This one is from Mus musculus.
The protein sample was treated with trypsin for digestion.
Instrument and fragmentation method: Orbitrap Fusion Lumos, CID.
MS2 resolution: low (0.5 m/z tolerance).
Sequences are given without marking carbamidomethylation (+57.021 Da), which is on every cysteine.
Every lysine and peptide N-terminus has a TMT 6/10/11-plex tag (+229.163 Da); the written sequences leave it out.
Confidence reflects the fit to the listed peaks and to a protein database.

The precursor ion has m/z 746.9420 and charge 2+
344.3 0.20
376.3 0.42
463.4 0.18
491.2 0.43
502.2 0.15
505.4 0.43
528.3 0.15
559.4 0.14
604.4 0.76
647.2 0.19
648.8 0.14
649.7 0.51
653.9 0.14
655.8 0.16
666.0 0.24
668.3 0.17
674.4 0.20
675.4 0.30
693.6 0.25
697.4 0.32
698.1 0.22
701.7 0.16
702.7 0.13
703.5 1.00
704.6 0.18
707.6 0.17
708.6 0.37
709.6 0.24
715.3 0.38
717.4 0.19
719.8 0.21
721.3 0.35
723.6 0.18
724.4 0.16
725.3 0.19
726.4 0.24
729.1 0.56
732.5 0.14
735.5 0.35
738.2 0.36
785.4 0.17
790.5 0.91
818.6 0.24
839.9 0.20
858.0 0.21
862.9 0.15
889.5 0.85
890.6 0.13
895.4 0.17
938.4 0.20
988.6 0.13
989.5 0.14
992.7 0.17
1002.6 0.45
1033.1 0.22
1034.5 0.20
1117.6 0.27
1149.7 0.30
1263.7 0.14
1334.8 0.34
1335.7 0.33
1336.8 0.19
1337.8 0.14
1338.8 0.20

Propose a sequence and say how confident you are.
NFIADVVEK
Probability: 0.99

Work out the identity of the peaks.
344.3 b1+
376.3 y1+
463.4 a2+
491.2 b2+
505.4 y2+
604.4 y3+ or b3+
675.4 b4+
703.5 y4+
704.6 y4+ isotope
738.2 parent-H2O++
790.5 b5+
818.6 y5+
889.5 y6+
890.6 y6+ isotope
988.6 b7+
1002.6 y7+
1117.6 b8+
1149.7 y8+